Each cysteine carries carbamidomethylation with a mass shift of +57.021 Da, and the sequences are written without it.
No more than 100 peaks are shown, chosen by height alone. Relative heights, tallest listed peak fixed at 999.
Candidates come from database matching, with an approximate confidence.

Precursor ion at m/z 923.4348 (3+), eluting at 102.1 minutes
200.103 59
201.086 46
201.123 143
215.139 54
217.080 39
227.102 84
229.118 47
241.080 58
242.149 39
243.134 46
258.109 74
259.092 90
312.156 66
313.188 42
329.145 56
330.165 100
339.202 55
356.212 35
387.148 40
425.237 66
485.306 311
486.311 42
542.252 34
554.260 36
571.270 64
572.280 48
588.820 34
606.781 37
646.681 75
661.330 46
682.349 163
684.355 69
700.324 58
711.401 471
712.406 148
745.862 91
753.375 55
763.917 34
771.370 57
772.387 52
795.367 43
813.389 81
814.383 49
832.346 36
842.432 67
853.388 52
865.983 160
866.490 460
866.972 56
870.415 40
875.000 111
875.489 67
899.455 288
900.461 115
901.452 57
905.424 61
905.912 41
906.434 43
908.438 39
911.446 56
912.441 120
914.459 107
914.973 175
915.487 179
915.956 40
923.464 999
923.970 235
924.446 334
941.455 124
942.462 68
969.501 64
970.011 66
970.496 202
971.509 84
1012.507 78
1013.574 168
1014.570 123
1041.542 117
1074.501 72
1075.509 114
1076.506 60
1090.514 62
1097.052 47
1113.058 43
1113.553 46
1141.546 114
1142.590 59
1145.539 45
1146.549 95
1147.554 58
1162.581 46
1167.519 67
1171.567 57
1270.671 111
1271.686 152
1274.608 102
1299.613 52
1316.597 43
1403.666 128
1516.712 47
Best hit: QAIEELEGAAEAQEEEAAGMPEPLQK
Estimated probability: 0.95
Formula: C116H186N30O46S; Precursor mass error: -1.2 ppm; Intensity explained: 30%; Backbone bonds with an ion: 16 of 25; Observed mass: 2767.283 Da; Order not shown by the fragments: Q1-A2, A12-E14, P21-E22, P23-K26
Explained peaks: 711.401 y6, 485.306 y4, 899.455 y8, 970.496 y9, 712.406 y6+i, 941.455 b9, 1041.542 y10, 900.461 y8+i, 1141.546 b11, 813.389 b7, 1012.507 b10, 258.109 int EGA, 684.355 b6, 942.462 b9+i, 842.432 y7, 571.270 b5, 1090.514 y21-H2O^2, 905.424 y17-H2O^2, 200.103 b2, 329.145 int EAQ, 339.202 int PLQ, 1299.613 y12, 853.388 b8-NH3, 486.311 y4+i, 313.188 b3, 905.912 y17-NH3^2, 870.415 b8, 387.148 int QEE, 356.212 y6^2
Likely interfering peptide: DLTLEQAYSYTVENAK (2+), giving 229.118 b2, 330.165 b3, 911.446 y8, 1074.501 y9, 1145.539 y10

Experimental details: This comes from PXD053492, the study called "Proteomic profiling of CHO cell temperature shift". Species sampled: Cricetulus griseus. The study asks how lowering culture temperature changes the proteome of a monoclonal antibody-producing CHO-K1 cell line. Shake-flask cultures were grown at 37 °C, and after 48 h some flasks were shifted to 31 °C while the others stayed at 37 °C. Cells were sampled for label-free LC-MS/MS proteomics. The proteins had been digested by trypsin. Tandem mass spectra were obtained on Orbitrap Eclipse by means of HCD fragmentation.